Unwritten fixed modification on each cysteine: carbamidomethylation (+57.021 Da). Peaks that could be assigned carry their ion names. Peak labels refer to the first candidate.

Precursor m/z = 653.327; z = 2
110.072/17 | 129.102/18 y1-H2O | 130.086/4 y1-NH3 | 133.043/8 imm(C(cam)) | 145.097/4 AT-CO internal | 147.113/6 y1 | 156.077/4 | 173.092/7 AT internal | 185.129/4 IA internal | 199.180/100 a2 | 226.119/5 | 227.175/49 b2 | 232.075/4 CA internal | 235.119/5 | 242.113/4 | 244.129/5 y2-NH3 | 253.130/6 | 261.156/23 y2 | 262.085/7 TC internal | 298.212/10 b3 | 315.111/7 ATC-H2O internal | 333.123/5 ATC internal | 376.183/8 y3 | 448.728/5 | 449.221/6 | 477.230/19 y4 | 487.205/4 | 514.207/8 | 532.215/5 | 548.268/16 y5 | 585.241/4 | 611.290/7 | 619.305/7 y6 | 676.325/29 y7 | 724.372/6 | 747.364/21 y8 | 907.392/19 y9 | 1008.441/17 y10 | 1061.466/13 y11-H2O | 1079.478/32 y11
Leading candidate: IIATCAGAATDNK [99%]
Modified residues: only the fixed ones | Chemical formula: C53H92N16O20S | Bond coverage: 11 of 12 | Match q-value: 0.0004

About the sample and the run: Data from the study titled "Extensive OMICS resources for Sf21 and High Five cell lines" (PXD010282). The study covers Spodoptera frugiperda and Trichoplusia ni. Sample details: strain: Sf21; material: cells; extract: tryptic peptides, high pH reversed-phase prefractionated; method: MaxQuant Andromeda peak list, HCD FTMS. Cleaved with trypsin. Fragment m/z values are singly charged equivalents where a charge could be assigned, and as recorded otherwise.